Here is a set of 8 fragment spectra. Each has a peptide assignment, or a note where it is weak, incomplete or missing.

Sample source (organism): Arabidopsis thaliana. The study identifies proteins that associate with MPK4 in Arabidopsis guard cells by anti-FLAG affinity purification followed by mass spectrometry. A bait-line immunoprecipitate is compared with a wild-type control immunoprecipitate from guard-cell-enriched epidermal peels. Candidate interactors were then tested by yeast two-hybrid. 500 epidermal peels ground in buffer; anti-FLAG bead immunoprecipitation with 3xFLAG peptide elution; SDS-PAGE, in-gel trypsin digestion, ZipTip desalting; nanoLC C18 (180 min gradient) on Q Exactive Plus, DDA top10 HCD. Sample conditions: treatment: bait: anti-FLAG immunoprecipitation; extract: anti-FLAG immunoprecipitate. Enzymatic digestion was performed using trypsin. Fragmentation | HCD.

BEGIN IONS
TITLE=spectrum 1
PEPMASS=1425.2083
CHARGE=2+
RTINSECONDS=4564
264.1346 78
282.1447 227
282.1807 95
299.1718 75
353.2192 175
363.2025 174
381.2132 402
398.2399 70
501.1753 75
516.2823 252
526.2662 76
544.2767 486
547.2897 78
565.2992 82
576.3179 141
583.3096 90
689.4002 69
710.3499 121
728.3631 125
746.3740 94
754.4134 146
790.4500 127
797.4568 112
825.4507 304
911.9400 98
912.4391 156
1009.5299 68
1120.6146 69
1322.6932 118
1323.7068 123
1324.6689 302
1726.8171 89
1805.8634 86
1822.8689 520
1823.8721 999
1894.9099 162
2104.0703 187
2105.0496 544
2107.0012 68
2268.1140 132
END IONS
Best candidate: TTPPSVYPLAPGC(pam)GDTTGSSVTLGC(cam)LVK
Confidence: 35%
Assigned peaks: 576.3179 = y5 | 689.4002 = y6 | 790.4500 = y7 | 1120.6146 = y11 | 1322.6932 = y13 | 1822.8689 = y18 | 911.9400 = y18++ | 583.3096 = b6 | 746.3740 = b7 | 282.1447 = b3-H2O | 565.2992 = b6-H2O | 728.3631 = b7-H2O | 1009.5299 = b10-H2O | 282.1807 = int PLA | 381.2132 = int PPSV | 501.1753 = int PGC(pam)GD | 544.2767 = int PPSVY | 912.4391 = y18++ 13C | 1323.7068 = y13 13C | 1823.8721 = y18 13C

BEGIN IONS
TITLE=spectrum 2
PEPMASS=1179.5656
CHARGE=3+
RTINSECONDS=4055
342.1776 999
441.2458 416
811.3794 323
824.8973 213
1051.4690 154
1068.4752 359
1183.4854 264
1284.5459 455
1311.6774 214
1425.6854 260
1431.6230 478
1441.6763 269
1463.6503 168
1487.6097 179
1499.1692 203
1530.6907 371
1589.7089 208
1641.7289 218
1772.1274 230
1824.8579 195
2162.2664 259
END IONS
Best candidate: NVQVVDGSNELRNPENLQVFTDQENC(pam)YNVK
Confidence: 35%
Assigned peaks: 811.3794 = y6 | 1068.4752 = y8 | 1183.4854 = y9 | 1284.5459 = y10 | 1431.6230 = y11 | 1530.6907 = y12 | 1441.6763 = y24++ | 1499.1692 = y25++ | 342.1776 = b3 | 441.2458 = b4 | 1311.6774 = b12 | 1425.6854 = b13 | 1051.4690 = y8-NH3 | 1641.7289 = y13-NH3

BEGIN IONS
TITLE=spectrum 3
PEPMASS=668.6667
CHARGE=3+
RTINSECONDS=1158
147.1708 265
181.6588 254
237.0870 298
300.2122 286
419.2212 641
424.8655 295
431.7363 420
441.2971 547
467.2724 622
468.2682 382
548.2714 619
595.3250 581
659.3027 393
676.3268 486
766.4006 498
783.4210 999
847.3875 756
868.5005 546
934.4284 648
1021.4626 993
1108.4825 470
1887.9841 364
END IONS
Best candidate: RLGRQGN(deam)LSSSGNQEGSQK
Confidence: 55%
Next best: RLGRQ(deam)GNLSSSGNQEGSQK 15%
Assigned peaks (best match): 419.2212 = y4 | 548.2714 = y5 | 676.3268 = y6 | 847.3875 = y8 | 934.4284 = y9 | 1021.4626 = y10 | 1108.4825 = y11 | 783.4210 = b7 | 659.3027 = y6-NH3 | 766.4006 = b7-NH3

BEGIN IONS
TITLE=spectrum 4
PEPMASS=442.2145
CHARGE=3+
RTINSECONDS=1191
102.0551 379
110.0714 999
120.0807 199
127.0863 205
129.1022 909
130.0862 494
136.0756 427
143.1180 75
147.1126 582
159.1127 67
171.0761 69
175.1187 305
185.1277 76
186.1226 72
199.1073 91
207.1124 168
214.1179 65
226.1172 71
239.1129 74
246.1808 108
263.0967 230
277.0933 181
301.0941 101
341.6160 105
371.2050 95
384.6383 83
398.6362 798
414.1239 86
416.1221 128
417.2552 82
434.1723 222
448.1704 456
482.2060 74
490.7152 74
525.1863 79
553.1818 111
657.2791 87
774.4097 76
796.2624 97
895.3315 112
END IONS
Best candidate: HM(diox)DHENVIAVK
Confidence: 90%
Assigned peaks: 147.1126 = y1 | 246.1808 = y2 | 159.1127 = y3++ | 301.0941 = b2 | 416.1221 = b3 | 553.1818 = b4 | 277.0933 = b4++ | 341.6160 = b5++ | 796.2624 = b6 | 398.6362 = b6++ | 895.3315 = b7 | 448.1704 = b7++ | 129.1022 = y1-H2O | 130.0862 = y1-NH3 | 525.1863 = a4 | 185.1277 = int IA | 186.1226 = int NV-CO | 214.1179 = int NV | 102.0551 = imm(E) | 110.0714 = imm(H)

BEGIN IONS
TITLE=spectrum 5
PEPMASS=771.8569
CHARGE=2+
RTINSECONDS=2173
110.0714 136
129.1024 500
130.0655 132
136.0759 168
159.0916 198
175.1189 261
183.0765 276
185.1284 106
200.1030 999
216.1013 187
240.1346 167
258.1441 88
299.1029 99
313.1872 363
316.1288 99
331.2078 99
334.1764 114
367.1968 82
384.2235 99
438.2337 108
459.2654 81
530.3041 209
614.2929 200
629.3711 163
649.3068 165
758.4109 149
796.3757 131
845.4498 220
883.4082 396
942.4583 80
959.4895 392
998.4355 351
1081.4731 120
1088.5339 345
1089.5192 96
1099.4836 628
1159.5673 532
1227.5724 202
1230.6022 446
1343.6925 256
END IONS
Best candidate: WEKTDSFSC(pam)NVR
Confidence: 55%
Assigned peaks: 175.1189 = y1 | 649.3068 = y5 | 796.3757 = y6 | 883.4082 = y7 | 998.4355 = y8 | 1099.4836 = y9 | 1227.5724 = y10 | 614.2929 = y10++ | 316.1288 = b2 | 1081.4731 = y9-H2O | 159.0916 = imm(W)

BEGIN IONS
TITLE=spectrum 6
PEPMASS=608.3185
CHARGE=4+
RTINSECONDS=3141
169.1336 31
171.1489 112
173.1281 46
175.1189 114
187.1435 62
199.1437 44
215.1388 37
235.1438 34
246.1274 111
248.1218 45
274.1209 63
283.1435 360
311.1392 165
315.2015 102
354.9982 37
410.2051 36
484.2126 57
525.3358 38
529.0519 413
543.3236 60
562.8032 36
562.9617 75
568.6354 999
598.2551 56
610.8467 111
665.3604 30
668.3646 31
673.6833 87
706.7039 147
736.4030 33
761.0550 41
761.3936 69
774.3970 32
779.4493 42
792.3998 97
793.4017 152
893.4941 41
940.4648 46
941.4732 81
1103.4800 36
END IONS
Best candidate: FYVVTDPRDDNPVNPRPGTLR isolated at M+2
Confidence: 90%
Assigned peaks: 175.1189 = y1 | 543.3236 = y5 | 610.8467 = y11++ | 668.3646 = y12++ | 568.6354 = y15+++ | 673.6833 = y18+++ | 706.7039 = y19+++ | 761.0550 = y20+++ | 311.1392 = b2 | 410.2051 = b3 | 779.4493 = y7-NH3 | 893.4941 = y8-NH3 | 283.1435 = a2 | 171.1489 = int VV-CO | 187.1435 = int TL-CO | 199.1437 = int VV | 215.1388 = int TL | 484.2126 = int DPRD | 598.2551 = int PRDDN | 761.3936 = y20+++ 13C

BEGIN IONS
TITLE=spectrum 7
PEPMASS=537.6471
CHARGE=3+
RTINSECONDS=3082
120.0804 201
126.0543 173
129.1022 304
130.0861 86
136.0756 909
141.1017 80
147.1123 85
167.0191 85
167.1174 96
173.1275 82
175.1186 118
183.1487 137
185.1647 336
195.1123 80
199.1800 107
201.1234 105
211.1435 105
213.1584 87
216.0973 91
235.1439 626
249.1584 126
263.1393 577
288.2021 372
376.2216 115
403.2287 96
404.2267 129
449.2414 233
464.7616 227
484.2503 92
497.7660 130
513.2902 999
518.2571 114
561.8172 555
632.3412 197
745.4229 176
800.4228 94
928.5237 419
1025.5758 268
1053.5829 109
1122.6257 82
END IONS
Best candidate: VYILPPPAEQLSRK
Confidence: 90%
Assigned peaks: 147.1123 = y1 | 928.5237 = y8 | 464.7616 = y8++ | 1025.5758 = y9 | 513.2902 = y9++ | 1122.6257 = y10 | 561.8172 = y10++ | 263.1393 = b2 | 376.2216 = b3 | 129.1022 = y1-H2O | 130.0861 = y1-NH3 | 235.1439 = a2 | 167.1174 = int PP-CO | 173.1275 = int LS-CO | 183.1487 = int LP-CO | 195.1123 = int PP | 201.1234 = int LS | 211.1435 = int LP | 136.0756 = imm(Y)

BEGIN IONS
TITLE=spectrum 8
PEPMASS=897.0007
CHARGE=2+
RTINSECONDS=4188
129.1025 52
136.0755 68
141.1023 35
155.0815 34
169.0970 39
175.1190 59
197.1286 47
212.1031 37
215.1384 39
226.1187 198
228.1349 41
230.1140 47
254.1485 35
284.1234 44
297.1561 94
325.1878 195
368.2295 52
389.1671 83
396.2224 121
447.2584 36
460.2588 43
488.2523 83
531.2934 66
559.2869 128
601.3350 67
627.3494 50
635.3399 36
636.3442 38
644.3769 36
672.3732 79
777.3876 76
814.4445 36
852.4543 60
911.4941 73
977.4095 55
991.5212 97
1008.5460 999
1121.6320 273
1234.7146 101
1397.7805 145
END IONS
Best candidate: APQVYILPPPAE(me)QLSR
Confidence: 80%
Assigned peaks: 175.1190 = y1 | 814.4445 = y7 | 911.4941 = y8 | 1008.5460 = y9 | 1121.6320 = y10 | 1234.7146 = y11 | 1397.7805 = y12 | 169.0970 = b2 | 297.1561 = b3 | 396.2224 = b4 | 559.2869 = b5 | 672.3732 = b6 | 991.5212 = y9-NH3 | 141.1023 = a2 | 368.2295 = a4 | 531.2934 = a5 | 644.3769 = a6 | 226.1187 = int PQ | 228.1349 = int QV | 325.1878 = int PQV | 488.2523 = int PQVY | 601.3350 = int PQVYI | 136.0755 = imm(Y)